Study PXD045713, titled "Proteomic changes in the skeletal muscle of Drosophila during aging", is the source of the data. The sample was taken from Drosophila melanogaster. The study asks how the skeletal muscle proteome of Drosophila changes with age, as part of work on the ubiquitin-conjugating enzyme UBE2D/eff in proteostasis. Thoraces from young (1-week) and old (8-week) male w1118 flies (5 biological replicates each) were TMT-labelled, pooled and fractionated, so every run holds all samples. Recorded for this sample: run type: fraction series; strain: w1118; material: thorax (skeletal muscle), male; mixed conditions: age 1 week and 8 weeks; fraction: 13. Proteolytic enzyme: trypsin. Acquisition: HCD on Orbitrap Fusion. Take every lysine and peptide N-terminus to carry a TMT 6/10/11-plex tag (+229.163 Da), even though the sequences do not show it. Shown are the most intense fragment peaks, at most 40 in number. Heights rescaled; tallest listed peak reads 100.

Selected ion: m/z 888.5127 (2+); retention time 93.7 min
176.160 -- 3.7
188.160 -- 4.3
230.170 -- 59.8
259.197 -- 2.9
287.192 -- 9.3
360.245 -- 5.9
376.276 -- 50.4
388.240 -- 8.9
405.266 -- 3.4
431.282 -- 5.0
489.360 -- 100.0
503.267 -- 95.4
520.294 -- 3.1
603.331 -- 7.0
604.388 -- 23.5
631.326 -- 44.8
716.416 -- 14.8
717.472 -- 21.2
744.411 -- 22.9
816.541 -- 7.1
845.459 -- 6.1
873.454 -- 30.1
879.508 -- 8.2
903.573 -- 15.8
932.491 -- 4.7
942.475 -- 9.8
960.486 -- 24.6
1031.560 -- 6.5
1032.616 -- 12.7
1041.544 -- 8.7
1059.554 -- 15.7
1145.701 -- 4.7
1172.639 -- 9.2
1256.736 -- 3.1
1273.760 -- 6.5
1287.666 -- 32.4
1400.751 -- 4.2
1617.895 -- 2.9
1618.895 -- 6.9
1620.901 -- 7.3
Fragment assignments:
376.276,y1
489.360,y2
604.388,y3
717.472,y4
816.541,y5
903.573,y6
1032.616,y7
1145.701,y8
1273.760,y9
287.192,b1
388.240,b2
503.267,b3
631.326,b4
744.411,b5
873.454,b6
960.486,b7
1059.554,b8
1172.639,b9
1287.666,b10
1400.751,b11
1256.736,y9-NH3
942.475,b7-H2O
1041.544,b8-H2O
259.197,a1
360.245,a2
603.331,a4
716.416,a5
845.459,a6
932.491,a7
1031.560,a8
879.508,prec-H2O^2
230.170,whole tag
Candidate: GTDQIESVLDIK
Reliability: 99%
PTMs: only the fixed ones; Elemental formula: C72[13C]8H136N16[15N]2O26; Calculated mass: 1775.0082 Da; Precursor mass error: +1.5 ppm; Explained intensity: 95%; Protein match: Protein Obscurin (Obsc, A8DYP0); Order not fixed by the main ion series: none